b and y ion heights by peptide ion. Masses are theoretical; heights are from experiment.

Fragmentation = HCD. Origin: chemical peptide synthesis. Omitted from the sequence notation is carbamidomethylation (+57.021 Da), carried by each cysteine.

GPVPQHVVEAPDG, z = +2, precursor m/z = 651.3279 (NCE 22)
155.081	10	b(2)
254.150	13	b(3)
288.119	100	y(3)
359.156	20	y(4)
472.253	2	b(9)^2
479.261	1	b(5)
488.199	5	y(5)
507.772	10	b(10)^2
524.757	7	y(10)^2
556.298	8	b(11)^2
574.291	1	y(11)^2
587.267	2	y(6)
613.812	10	b(12)^2
616.320	3	b(6)
622.817	1	y(12)^2
686.336	1	y(7)
715.389	7	b(7)
814.457	11	b(8)
943.500	18	b(9)
1014.537	71	b(10)
1048.506	22	y(10)

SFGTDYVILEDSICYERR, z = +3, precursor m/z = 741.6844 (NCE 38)
166.114	2	y(2)^2
175.119	58	y(1)
235.108	50	b(2)
292.129	17	b(3)
331.220	19	y(2)
492.240	100	y(7)^2
549.753	24	y(8)^2
614.275	18	y(9)^2
670.817	33	y(10)^2
727.359	67	y(11)^2
776.893	47	y(12)^2
783.357	3	y(5)
858.425	49	y(13)^2
915.938	24	y(14)^2
966.462	27	y(15)^2
983.473	17	y(7)
994.973	55	y(16)^2
1340.626	7	y(10)
1453.710	3	y(11)

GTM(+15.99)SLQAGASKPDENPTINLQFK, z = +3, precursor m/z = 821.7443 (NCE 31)
147.113	14	y(1)
159.076	11	b(2)
268.166	2	y(4)^2
294.181	50	y(2)
306.112	18	b(3)
393.144	25	b(4)
422.240	23	y(3)
480.779	26	y(8)^2
506.228	16	b(5)
535.324	22	y(4)
537.801	2	y(9)^2
634.286	7	b(6)
649.367	53	y(5)
705.324	10	b(7)
708.362	21	y(12)^2
762.451	23	y(6)
772.409	21	y(13)^2
815.925	14	y(14)^2
851.444	9	y(15)^2
863.499	15	y(7)
879.955	50	y(16)^2
915.473	59	y(17)^2
920.414	3	b(10)
960.551	85	y(8)
979.503	38	y(18)^2
1036.045	17	y(19)^2
1074.594	20	y(9)
1079.561	23	y(20)^2
1153.078	2	y(21)^2
1203.637	13	y(10)
1318.664	6	y(11)
1415.717	100	y(12)
1630.844	5	y(14)
1758.902	2	y(16)

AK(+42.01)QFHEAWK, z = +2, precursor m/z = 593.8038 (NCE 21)
147.113	42	y(1)
242.150	87	b(2)
333.192	25	y(2)
370.208	23	b(3)
404.229	19	y(3)
473.233	7	y(7)^2
517.277	7	b(4)
520.751	7	b(8)^2
533.272	23	y(4)
558.285	31	y(8)^2
654.336	24	b(5)
670.331	32	y(5)
783.378	23	b(6)
817.399	50	y(6)
854.416	35	b(7)
945.458	100	y(7)
1040.495	66	b(8)

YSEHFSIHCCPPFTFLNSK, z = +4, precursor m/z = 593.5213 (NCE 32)
147.113	6	y(1)
234.145	12	y(2)
251.103	4	b(2)
304.674	6	y(5)^2
348.188	21	y(3)
355.198	3	y(6)^2
441.174	9	b(10)^3
461.272	36	y(4)
477.258	1	y(8)^2
501.227	5	b(8)^2
517.204	3	b(4)
581.243	10	b(9)^2
588.582	3	b(14)^3
608.340	38	y(5)
661.258	100	b(10)^2
664.273	16	b(5)
709.388	46	y(6)
709.784	18	b(11)^2
751.305	3	b(6)
754.345	2	y(12)^2
758.311	5	b(12)^2
831.845	5	b(13)^2
856.456	6	y(7)
864.389	3	b(7)
882.369	2	b(14)^2
953.509	2	y(8)
1001.448	3	b(8)
1161.478	2	b(9)
1321.509	4	b(10)

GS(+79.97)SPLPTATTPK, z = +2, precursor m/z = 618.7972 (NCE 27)
147.113	3	y(1)
244.166	5	y(2)
345.213	3	y(3)
358.203	6	y(7)^2
446.261	2	y(4)
463.271	26	y(9)^2
506.787	3	y(10)^2
517.298	2	y(5)
590.286	3	y(11)^2
715.398	100	y(7)
828.483	9	y(8)
925.535	26	y(9)